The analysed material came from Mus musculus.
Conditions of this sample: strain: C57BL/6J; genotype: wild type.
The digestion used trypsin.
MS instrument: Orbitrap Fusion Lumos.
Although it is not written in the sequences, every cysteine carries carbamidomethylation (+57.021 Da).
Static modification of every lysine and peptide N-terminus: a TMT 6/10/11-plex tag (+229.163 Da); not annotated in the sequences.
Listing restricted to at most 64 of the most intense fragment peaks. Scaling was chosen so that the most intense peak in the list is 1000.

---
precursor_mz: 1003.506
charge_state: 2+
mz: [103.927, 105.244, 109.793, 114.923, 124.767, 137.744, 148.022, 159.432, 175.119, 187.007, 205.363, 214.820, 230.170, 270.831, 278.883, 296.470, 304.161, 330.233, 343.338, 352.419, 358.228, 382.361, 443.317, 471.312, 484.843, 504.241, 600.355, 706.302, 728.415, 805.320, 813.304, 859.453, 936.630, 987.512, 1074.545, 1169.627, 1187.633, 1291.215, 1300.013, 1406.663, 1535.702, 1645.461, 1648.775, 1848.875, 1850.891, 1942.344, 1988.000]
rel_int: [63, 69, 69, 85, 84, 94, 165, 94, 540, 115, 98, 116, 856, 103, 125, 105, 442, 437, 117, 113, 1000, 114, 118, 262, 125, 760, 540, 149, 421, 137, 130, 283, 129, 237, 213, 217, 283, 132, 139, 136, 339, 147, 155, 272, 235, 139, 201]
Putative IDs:
  QIEQMQSLISDAEER, confident
PTMs: only the fixed ones
Elemental formula: C80[13C]4H141N22[15N]O31S
Calculated monoisotopic mass: 2004.9989 Da
Cleavages seen: 12 of 14
Stretches of unproven order: S10-D11, A12-E13
Assigned peaks: y1 175.12, whole tag 230.17, y2 304.16, a1 330.23, b1 358.23, a2 443.32, b2 471.31, y4 504.24, b3 600.36, y6 706.30, b4 728.42, b5 859.45, b6 987.51, b7 1074.55, b8-H2O 1169.63, b8 1187.63, y12 1406.66, y13 1535.70, y14 1648.78